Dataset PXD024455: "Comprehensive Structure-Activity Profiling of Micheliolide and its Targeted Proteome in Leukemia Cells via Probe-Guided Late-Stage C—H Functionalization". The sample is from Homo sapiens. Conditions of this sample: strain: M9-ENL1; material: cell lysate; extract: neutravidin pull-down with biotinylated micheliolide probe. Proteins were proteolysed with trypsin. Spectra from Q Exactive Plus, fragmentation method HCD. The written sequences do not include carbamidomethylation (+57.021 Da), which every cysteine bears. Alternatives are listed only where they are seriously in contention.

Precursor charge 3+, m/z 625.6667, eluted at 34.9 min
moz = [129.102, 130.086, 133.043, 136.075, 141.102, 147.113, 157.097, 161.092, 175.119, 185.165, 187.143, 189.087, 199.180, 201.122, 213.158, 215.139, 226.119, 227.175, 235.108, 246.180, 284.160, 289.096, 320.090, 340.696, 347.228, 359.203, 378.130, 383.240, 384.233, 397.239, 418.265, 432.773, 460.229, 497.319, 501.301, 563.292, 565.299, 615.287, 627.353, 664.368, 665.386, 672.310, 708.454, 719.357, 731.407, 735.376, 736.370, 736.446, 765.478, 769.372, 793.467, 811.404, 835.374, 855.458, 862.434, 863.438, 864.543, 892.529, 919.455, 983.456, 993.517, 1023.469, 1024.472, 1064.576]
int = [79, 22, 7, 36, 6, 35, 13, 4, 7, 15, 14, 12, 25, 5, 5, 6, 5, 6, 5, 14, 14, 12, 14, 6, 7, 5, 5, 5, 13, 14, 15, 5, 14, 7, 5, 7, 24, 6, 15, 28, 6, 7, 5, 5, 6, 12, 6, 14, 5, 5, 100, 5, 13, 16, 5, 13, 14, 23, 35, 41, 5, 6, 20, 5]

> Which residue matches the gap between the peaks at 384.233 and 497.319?
Delta = 113.086; match: leucine or isoleucine (L/I) (residue mass 113.084).

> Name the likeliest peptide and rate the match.
LNRLPAAGVGDM[Oxidation]VM[Oxidation]ATVK (confidence 99%)

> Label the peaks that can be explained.
y1-H2O (129.102) | y1-NH3 (130.086) | y1 (147.113) | internal GV (157.097) | y4-NH3^2 (201.122) | y2 (246.180) | internal GDM[Oxidation] (320.090) | y3 (347.228) | b3 (384.233) | b8^2 (397.239) | y4 (418.265) | b4 (497.319) | y5-CH4SO (501.301) | y5 (565.299) | y6 (664.368) | a7 (708.454) | b7 (736.446) | b8 (793.467) | y7 (811.404) | y8-CH4SO (862.434) | a9 (864.543) | b9 (892.529) | y9-CH4SO (919.455) | y9 (983.456) | b11 (1064.576)

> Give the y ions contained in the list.
y1, y2, y3, y4, y5, y6, y7 and y9.

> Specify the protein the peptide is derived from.
Large ribosomal subunit protein uL14 (RPL23, P62829), residues 49 to 66.

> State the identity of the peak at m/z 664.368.
m/z 664.368 is y6: the last 6 residues (VMATVK), charge 1+.

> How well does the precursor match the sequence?
m/z calculated: 625.6657. Resulting error: +1.5 ppm.